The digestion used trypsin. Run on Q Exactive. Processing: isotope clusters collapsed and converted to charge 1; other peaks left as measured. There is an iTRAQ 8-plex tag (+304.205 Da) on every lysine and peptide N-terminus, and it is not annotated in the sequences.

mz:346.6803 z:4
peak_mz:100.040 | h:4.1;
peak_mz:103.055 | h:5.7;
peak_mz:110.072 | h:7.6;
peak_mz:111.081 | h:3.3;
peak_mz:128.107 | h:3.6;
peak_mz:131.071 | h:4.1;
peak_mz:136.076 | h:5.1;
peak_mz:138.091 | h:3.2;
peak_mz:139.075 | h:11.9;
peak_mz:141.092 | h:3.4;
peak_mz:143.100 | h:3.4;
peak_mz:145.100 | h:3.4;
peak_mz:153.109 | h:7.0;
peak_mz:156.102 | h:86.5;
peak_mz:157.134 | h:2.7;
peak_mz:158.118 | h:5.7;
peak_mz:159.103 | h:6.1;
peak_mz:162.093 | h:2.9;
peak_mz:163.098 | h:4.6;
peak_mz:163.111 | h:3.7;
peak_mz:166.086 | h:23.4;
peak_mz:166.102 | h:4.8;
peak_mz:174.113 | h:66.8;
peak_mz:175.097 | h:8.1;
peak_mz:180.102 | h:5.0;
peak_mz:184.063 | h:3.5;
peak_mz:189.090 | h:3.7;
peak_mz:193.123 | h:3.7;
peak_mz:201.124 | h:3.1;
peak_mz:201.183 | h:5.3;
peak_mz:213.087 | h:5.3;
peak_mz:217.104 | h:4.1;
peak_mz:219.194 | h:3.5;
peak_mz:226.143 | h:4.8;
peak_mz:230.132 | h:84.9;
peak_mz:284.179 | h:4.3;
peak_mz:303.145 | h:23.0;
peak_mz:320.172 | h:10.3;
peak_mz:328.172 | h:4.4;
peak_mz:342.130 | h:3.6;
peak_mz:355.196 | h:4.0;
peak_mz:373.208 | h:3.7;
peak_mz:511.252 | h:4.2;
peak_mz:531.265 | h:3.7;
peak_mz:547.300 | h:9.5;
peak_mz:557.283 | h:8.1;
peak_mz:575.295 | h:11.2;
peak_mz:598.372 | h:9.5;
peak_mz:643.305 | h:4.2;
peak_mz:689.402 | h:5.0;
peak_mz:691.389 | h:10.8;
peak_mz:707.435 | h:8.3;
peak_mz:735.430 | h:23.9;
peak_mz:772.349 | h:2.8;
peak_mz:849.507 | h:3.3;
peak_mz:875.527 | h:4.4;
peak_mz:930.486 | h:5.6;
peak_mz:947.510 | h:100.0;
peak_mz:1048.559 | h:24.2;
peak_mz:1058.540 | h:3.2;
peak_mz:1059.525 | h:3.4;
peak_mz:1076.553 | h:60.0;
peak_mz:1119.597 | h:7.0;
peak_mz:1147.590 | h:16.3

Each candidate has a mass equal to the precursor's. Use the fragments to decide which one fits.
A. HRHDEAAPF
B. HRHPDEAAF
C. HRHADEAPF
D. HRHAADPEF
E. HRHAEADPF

Best fit: B

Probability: 0.99
Peak annotations: y1 (166.086), b2 (598.372), b3 (735.430), b5 (947.510), b6 (1076.553), b7 (1147.590), b5-NH3 (930.486), b6-H2O (1058.540), b6-NH3 (1059.525), a3 (707.435), a6 (1048.559), a7 (1119.597), internal PDE (342.130), immonium H (110.072)